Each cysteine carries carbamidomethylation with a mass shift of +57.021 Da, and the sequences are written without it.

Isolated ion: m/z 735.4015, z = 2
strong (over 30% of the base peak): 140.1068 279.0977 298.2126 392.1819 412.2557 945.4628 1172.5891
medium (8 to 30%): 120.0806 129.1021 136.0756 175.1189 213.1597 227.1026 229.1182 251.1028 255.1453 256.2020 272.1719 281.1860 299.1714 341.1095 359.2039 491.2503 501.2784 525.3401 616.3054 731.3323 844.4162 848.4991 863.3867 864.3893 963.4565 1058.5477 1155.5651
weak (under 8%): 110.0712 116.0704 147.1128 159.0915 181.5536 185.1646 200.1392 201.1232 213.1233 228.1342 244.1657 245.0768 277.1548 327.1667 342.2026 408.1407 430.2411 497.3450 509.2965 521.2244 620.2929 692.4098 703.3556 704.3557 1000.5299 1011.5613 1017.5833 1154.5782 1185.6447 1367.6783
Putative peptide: LK[Propionyl]NITLDDASAPR
Assignment confidence: strong
PTMs: propionylation on K2
Formula: C63H108N18O22
Calculated monoisotopic mass: 1468.7886 Da
Mass error: -0.1 ppm
Taxon: Homo sapiens
Neutral mass: 1468.788 Da
Order taken from the database: L1-K2, S10-A11
Marked peaks: 1172.5891 -> y11 | 945.4628 -> y9 | 298.2126 -> b2 | 412.2557 -> b3 | 844.4162 -> y8 | 1058.5477 -> y10 | 501.2784 -> y5 | 731.3323 -> y7 | 616.3054 -> y6 | 272.1719 -> y2 | 299.1714 -> internal-K[Propionyl]N | 229.1182 -> internal-LD | 1155.5651 -> y11-NH3 | 175.1189 -> y1 | 525.3401 -> b4 | 281.1860 -> b2-NH3 | 255.1453 -> y2-NH3 | 327.1667 -> internal-ASAP | 228.1342 -> internal-NI | 200.1392 -> internal-NI-CO | 497.3450 -> a4 | 430.2411 -> y4 | 1154.5782 -> y11-H2O | 201.1232 -> internal-LD-CO

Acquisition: The study covers Escherichia coli and Homo sapiens. Sample details: strain: A549; material: cells; treatment: no fixation; dose: 1 mM labeling reagent; time: 30 min labeling; medium: Ham's F-12K with 10% FBS. The digestion used trypsin. Mass spectrometer: Orbitrap Eclipse. Fragmentation method: HCD.